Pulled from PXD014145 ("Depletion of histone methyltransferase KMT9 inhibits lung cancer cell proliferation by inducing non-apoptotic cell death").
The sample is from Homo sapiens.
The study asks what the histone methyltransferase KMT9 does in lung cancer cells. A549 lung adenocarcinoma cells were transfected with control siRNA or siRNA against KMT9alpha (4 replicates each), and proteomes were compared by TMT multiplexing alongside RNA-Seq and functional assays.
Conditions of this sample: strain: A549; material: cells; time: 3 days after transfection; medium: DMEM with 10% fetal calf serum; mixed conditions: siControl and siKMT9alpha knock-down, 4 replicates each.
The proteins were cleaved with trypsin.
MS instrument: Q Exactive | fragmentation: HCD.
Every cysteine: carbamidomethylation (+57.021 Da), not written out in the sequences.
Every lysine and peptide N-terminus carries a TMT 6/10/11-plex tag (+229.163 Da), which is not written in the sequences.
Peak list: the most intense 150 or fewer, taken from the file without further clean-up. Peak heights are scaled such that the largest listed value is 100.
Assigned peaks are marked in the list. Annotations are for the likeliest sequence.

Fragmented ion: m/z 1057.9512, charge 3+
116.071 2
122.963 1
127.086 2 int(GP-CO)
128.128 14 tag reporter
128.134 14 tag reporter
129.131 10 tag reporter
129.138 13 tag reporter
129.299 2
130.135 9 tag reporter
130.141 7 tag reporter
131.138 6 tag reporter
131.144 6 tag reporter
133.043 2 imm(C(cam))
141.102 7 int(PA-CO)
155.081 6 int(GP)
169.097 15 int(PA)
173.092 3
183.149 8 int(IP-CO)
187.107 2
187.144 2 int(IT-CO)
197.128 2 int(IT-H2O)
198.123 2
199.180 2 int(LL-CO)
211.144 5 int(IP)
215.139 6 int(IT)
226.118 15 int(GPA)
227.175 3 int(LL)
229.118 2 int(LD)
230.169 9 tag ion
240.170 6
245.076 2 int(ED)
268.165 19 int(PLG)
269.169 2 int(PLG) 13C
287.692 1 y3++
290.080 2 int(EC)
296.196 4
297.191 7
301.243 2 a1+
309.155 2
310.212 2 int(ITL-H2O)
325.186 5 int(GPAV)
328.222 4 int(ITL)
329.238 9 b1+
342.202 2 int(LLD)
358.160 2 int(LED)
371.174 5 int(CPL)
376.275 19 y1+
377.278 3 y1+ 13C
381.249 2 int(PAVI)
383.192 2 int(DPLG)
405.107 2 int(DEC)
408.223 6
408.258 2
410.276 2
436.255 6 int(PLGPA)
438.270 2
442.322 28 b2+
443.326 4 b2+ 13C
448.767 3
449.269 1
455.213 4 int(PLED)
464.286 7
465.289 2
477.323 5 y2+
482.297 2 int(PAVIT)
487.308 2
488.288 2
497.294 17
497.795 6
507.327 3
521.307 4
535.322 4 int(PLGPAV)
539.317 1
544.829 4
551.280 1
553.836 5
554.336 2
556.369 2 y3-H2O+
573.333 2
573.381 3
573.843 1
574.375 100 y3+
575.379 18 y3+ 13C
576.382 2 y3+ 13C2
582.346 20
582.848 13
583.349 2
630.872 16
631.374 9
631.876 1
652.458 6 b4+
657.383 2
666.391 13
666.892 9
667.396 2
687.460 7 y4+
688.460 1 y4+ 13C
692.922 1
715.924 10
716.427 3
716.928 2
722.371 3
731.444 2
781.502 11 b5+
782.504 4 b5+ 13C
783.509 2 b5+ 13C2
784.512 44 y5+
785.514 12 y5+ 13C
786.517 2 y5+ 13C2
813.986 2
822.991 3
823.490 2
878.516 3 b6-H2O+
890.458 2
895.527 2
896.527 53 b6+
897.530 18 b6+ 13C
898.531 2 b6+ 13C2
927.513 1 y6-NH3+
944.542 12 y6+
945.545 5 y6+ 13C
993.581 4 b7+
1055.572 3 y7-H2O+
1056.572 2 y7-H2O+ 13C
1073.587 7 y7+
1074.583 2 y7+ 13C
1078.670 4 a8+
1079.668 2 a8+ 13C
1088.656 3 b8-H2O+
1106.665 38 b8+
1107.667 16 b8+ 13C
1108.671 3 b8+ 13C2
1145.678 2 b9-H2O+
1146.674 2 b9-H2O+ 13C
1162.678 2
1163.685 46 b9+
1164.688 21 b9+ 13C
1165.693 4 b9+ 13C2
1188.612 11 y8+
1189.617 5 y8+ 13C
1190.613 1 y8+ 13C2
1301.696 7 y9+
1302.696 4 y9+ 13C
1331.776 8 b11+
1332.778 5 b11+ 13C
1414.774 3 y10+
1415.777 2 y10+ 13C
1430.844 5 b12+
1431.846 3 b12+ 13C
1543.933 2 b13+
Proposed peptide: VIPLEDPLGPAVITLLLDECPLPTK - 99%
PTMs: only the fixed ones
Formula: C141[13C]8H249N29[15N]2O41S
Bond coverage: 21 of 24
Species: Homo sapiens
Neutral mass: 3170.832 Da